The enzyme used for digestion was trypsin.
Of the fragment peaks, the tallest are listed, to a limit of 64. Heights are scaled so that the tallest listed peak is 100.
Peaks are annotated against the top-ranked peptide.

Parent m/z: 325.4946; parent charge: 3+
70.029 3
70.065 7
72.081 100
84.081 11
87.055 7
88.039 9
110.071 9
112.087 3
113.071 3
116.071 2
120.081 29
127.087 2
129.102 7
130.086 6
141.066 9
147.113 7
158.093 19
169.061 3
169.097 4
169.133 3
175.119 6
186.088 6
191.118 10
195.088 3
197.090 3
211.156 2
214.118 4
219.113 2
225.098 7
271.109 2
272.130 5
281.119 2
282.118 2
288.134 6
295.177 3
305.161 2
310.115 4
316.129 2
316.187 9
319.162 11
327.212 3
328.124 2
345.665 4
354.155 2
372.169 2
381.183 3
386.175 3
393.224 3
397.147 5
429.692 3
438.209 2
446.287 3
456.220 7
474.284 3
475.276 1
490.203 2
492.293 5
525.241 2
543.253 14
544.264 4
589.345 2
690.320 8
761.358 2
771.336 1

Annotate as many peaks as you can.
[(147.113, "y1 +K"), (319.162, "y3 +GD"), (456.220, "y4 +H"), (543.253, "y5 +S"), (272.130, "y5^2"), (690.320, "y6 +F"), (345.665, "y6^2"), (761.358, "y7 +A"), (381.183, "y7^2"), (438.209, "y8^2 +N"), (214.118, "b2 +VN"), (129.102, "y1-H2O"), (130.086, "y1-NH3"), (525.241, "y5-H2O"), (429.692, "y8-NH3^2"), (197.090, "b2-NH3"), (158.093, "int(NA-CO)"), (186.088, "int(NA)"), (191.118, "int(AF-CO)"), (195.088, "int(HG)"), (219.113, "int(AF)"), (225.098, "int(SH)"), (282.118, "int(SHG)"), (310.115, "int(HGD)"), (354.155, "int(FSH-H2O)"), (372.169, "int(FSH)"), (397.147, "int(SHGD)"), (72.081, "Imm-V"), (84.081, "Imm-K-NH3"), (87.055, "Imm-N"), (88.039, "Imm-D"), (110.071, "Imm-H"), (120.081, "Imm-F")]

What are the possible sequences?
VNAFSHGDK
Reliability: 0.99
Runners-up: nothing close

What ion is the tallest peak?
m/z 72.081 is due to Imm-V, that is, the immonium ion of valine.